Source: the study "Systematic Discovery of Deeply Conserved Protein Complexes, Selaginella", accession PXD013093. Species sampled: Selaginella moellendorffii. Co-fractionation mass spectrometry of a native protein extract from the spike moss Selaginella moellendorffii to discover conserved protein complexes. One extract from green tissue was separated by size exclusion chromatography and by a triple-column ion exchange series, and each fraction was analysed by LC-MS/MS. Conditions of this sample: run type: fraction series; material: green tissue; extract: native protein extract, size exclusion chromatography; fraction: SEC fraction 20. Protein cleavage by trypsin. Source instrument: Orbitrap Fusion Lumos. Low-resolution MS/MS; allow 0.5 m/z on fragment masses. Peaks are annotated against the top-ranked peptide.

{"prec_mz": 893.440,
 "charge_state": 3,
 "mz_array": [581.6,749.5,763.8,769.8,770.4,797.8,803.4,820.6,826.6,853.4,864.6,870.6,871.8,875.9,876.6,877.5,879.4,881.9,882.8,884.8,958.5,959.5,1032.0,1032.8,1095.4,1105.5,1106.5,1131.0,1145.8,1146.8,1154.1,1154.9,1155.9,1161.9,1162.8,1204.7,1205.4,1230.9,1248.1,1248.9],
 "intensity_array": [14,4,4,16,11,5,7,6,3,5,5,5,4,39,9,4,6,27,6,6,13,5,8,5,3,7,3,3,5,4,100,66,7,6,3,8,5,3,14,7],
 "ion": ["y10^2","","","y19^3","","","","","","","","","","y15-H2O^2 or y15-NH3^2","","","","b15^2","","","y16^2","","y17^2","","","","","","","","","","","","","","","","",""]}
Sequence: SPSTPFFFNTLYDPFRPGADFVR (fairly high)
Formula: C128H176N30O34
Calculated monoisotopic mass: 2677.2965 Da
Cleavages seen: 5 of 22
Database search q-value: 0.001
Observed mass: 2677.298 Da
Stretches of unproven order: S1-T4, P5-F6, F8-D13, P14-F15, R16-R23